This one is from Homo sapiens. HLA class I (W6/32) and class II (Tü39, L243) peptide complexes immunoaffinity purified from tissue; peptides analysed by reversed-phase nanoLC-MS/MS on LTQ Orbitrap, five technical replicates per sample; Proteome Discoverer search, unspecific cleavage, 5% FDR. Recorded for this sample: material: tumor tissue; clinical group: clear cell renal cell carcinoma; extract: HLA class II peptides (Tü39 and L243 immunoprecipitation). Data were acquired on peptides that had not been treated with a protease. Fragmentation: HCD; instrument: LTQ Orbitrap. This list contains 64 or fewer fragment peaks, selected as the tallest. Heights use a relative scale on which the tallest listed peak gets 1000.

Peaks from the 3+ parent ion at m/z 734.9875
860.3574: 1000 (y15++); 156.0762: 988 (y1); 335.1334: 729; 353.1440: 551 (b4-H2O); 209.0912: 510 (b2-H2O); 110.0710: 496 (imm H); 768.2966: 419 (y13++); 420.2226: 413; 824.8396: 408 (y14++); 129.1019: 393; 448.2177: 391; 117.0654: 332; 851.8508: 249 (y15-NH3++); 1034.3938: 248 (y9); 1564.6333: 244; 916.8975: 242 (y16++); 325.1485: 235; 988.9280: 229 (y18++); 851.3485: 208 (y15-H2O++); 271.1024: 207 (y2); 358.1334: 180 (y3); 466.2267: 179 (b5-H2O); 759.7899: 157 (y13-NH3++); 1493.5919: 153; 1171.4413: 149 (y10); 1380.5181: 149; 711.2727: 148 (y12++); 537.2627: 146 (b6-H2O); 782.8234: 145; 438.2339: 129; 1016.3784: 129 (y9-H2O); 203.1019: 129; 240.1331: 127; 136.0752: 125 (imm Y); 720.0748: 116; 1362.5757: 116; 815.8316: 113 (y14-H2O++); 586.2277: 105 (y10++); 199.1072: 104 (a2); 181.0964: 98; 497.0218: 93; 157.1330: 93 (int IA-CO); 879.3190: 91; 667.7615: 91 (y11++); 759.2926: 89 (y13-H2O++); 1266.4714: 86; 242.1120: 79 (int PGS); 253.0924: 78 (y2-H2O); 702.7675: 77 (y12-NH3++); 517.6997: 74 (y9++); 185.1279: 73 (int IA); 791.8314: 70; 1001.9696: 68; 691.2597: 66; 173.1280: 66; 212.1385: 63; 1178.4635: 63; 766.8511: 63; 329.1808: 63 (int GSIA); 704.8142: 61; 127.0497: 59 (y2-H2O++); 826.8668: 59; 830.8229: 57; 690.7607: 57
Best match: EPGSIALNSYHSRNCSESDH - 99%
Chemical formula: C89H135N29O35S
Calculated mass: 2201.9396 Da
Error: +0.5 ppm
Matched intensity: 62%
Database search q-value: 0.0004
From protein: Interferon gamma receptor 1 (IFNGR1, P15260)
Residues: 388-407
Protein's organism: Homo sapiens
Measured neutral mass: 2201.941 Da
Order not shown by the fragments: E1-P2, G3-S4, S12-E17